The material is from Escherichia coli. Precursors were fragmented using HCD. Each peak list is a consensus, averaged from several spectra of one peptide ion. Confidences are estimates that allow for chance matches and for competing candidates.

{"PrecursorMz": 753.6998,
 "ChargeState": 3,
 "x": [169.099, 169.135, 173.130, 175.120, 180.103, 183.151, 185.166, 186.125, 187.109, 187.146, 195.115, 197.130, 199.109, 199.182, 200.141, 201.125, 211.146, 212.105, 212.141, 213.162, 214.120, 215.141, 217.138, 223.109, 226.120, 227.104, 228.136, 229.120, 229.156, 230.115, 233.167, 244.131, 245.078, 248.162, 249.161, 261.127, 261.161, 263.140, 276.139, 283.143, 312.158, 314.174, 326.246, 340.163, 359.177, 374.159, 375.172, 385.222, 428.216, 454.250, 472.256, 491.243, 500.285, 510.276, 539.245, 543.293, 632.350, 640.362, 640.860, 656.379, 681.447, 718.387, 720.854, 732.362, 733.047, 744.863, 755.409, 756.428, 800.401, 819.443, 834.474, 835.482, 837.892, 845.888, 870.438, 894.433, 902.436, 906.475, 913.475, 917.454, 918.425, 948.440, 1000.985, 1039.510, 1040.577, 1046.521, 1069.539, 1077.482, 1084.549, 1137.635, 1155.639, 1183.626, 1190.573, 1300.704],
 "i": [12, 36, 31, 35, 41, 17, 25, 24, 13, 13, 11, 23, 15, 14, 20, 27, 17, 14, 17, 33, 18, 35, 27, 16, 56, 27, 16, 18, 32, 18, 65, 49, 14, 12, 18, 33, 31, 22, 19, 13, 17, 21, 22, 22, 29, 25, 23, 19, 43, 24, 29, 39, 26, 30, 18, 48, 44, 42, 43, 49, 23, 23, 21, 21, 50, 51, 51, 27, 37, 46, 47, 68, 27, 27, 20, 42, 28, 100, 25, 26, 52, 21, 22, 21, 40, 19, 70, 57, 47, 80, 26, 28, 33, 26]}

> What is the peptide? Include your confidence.
- M(+15.99)KTIEVDDELYSYIASHTK: almost certain

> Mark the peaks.
- y8, 906.475
- y9, 1069.539
- b9, 1077.482
- y6, 656.379
- y5, 543.293
- y7, 819.443
- b15 2+, 894.433
- b10, 1190.573
- b3-H2O, 359.177
- y4, 472.256
- y4-H2O, 454.250
- b6, 718.387
- y5-H2O 2+, 263.140
- parent-CH4SO 3+, 732.362
- b8, 948.440
- y3, 385.222
- b2, 276.139
- b9 2+, 539.245
- b2-CH4SO, 212.141
- y2, 248.162

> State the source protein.
Negative modulator of initiation of replication (seqA, P0AFY8), residues 1 to 19.